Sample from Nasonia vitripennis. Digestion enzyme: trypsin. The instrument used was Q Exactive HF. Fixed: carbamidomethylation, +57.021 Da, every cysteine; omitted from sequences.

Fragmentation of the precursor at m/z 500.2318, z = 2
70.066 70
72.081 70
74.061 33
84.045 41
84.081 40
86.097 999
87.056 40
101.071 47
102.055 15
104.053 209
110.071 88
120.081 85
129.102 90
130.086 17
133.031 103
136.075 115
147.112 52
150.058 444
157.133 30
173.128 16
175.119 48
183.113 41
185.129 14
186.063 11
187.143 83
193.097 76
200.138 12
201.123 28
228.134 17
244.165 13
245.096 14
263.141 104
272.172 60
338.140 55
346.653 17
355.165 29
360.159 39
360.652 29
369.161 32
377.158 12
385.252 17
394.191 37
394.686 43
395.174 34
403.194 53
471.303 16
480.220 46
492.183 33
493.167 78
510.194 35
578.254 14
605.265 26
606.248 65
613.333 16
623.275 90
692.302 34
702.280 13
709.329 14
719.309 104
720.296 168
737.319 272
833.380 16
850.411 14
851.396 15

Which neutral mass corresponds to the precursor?
998.449 Da, the result of (m/z minus 1.00728) times 2.

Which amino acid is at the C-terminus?
Methionine, i.e. M.

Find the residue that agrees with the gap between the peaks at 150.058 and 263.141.
The spacing comes out at 113.083. That corresponds to leucine or isoleucine (L/I), residue mass 113.084.

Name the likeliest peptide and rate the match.
QEHDLNIM, 98%

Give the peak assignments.
Imm-L/I	86.097
y1	150.058
b6	737.319
Imm-M	104.053
b6-NH3	720.296
b6-H2O	719.309
y2	263.141
b5	623.275
Imm-H	110.071
b4-NH3	493.167
b5-NH3	606.248
a1	101.071
HDLN internal	480.220
Imm-E-H2O	84.045
Imm-N	87.056
y3-NH3	360.159
b4	510.194
b3	395.174
b4-H2O	492.183
b6^2	369.161
b6-NH3^2	360.652
b5-H2O	605.265
LN internal	228.134
b7-NH3	833.380
Imm-E	102.055
a6	709.329
b7	850.411
b3-H2O	377.158
LN-CO internal	200.138

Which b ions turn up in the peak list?
b3, b4, b5, b6 and b7.

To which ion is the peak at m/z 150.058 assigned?
Identity of m/z 150.058: y1 - the last residue (M), charge 1+.

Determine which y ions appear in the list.
y1 and y2.

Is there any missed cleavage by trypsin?
None.